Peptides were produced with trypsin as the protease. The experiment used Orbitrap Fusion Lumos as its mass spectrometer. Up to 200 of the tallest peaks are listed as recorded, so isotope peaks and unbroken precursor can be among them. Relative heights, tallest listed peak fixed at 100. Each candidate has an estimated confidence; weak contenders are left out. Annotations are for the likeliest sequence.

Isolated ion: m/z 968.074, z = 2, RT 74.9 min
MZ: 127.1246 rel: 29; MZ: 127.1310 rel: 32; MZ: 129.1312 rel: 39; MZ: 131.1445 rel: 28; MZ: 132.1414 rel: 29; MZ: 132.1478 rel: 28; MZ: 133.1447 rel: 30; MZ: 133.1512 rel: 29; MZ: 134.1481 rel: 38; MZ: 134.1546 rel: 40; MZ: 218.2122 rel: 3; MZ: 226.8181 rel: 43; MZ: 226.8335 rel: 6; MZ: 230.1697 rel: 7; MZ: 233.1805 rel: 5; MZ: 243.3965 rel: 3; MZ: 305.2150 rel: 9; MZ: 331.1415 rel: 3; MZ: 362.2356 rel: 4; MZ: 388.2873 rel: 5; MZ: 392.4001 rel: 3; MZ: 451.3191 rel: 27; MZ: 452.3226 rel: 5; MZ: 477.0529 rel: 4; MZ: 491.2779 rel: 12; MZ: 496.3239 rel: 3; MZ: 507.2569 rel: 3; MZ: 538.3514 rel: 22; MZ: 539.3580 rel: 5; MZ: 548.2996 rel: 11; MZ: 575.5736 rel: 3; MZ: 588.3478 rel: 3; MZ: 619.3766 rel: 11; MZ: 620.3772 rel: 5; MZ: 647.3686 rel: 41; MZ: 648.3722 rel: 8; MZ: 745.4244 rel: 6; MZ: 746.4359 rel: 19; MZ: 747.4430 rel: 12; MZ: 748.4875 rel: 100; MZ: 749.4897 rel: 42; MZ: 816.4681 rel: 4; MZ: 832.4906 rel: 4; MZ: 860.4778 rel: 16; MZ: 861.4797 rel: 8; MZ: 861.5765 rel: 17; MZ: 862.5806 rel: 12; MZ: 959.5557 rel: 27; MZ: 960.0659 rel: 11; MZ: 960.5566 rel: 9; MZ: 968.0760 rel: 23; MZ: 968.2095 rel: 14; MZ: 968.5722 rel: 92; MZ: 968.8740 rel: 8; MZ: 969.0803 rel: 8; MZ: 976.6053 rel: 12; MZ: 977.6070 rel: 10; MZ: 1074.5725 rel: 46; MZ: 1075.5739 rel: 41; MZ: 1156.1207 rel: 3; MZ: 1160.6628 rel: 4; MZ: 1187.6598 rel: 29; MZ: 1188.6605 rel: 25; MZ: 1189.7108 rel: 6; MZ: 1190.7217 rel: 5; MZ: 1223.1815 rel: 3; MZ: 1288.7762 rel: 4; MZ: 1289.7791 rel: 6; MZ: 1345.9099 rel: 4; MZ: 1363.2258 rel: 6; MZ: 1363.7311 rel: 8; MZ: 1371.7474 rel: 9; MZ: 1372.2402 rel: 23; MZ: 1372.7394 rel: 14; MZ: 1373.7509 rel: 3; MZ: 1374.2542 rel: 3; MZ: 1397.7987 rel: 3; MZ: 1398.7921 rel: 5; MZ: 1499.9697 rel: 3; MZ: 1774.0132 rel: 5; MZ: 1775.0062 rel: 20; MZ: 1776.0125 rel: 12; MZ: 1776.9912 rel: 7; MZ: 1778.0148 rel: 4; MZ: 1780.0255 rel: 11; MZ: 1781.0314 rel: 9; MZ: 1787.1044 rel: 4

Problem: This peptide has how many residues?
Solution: 13 residues in total.

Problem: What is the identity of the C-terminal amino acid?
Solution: Lysine (K).

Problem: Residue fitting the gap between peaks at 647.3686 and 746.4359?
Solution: Measured gap 99.0673 versus residue mass 99.0684: a match to valine (V).

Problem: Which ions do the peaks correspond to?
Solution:
- 451.3191: y1
- 538.3514: y2
- 748.4875: y4
- 861.5765: y5
- 976.6053: y6
- 1189.7108: y8
- 1288.7762: y9
- 362.2356: b1
- 491.2779: b2
- 548.2996: b3
- 647.3686: b4
- 746.4359: b5
- 860.4778: b6
- 959.5557: b7
- 1074.5725: b8
- 1187.6598: b9
- 1397.7987: b11
- 619.3766: a4
- 968.0760: parent²⁺
- 305.2150: intact tag
- 127.1246: tag reporter
- 127.1310: tag reporter
- 129.1312: tag reporter
- 131.1445: tag reporter
- 132.1414: tag reporter
- 132.1478: tag reporter
- 133.1447: tag reporter
- 133.1512: tag reporter
- 134.1481: tag reporter
- 134.1546: tag reporter
- 452.3226: y1 M+1
- 539.3580: y2 M+1
- 620.3772: a4 M+1
- 648.3722: b4 M+1
- 747.4430: b5 M+1
- 749.4897: y4 M+1
- 861.4797: b6 M+1
- 862.5806: y5 M+1
- 960.5566: b7 M+1
- 977.6070: y6 M+1
- 1075.5739: b8 M+1
- 1188.6605: b9 M+1
- 1190.7217: y8 M+1
- 1289.7791: y9 M+1
- 1398.7921: b11 M+1

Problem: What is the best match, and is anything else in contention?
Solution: [TMTpro]-GEGVVNVDIPLSK[TMTpro]
Est. probability: 99%

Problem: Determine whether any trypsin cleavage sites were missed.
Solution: Missed cleavages: none.

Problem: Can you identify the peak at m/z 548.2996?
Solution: The ion b3 accounts for m/z 548.2996: the first 3 residues (GEG), charge 1+.

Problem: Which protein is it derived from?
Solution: YbbR-like domain-containing protein (Bd1930, Q6MLS5), residues 93 to 105.